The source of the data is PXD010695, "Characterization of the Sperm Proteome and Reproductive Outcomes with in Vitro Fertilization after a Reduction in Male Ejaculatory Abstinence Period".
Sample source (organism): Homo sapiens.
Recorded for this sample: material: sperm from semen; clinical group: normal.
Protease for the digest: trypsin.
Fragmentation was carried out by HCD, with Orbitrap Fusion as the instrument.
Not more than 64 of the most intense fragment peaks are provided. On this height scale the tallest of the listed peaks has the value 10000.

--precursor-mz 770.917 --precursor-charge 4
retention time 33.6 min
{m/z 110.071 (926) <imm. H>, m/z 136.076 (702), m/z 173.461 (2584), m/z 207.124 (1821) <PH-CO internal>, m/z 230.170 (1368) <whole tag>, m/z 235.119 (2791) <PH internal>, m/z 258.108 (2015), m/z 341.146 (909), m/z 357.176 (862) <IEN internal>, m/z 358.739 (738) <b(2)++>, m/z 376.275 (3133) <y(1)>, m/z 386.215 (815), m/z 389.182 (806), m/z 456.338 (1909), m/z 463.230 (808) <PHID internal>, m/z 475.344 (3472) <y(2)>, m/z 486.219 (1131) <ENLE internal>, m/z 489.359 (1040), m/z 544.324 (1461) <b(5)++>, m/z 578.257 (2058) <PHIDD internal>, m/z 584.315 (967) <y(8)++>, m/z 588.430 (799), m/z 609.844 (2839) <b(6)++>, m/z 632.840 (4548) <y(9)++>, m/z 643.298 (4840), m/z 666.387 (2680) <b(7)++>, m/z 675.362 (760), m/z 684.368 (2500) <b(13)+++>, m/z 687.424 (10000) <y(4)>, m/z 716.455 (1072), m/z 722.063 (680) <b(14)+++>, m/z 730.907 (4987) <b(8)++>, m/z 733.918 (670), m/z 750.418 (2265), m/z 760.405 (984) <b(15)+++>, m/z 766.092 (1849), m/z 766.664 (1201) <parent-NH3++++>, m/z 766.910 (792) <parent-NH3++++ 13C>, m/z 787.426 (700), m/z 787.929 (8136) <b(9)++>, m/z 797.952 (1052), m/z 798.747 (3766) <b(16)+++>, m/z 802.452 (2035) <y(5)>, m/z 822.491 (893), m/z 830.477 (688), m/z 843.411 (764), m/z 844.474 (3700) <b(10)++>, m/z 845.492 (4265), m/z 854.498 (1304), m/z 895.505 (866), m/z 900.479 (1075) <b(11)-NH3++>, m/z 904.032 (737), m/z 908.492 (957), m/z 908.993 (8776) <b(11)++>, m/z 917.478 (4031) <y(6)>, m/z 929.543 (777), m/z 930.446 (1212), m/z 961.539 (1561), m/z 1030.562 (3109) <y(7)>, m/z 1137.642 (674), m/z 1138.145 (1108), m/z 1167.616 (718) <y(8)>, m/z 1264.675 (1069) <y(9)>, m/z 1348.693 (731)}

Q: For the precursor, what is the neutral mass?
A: 3079.639 Da, which is the difference m/z − 1.00728 multiplied by 4.

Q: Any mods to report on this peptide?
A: Yes (a TMT 6/10/11-plex tag on the N-terminus, a TMT 6/10/11-plex tag on K1 and a TMT 6/10/11-plex tag on K20).

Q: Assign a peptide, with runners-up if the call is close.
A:
1. [+229.1629]-K[+229.1629]ELEEMIENLEPHIDDPDVK[+229.1629] - 0.99

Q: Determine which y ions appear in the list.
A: y1, y2, y4, y5, y6, y7, y8 and y9.

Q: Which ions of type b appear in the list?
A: b2, b5, b6, b7, b8, b9, b10, b11, b13, b14, b15 and b16.

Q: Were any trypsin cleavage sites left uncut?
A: 1 found, after K1.

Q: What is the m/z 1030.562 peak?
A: m/z 1030.562 represents y(7), namely the last 7 residues (IDDPDVK), charge 1+.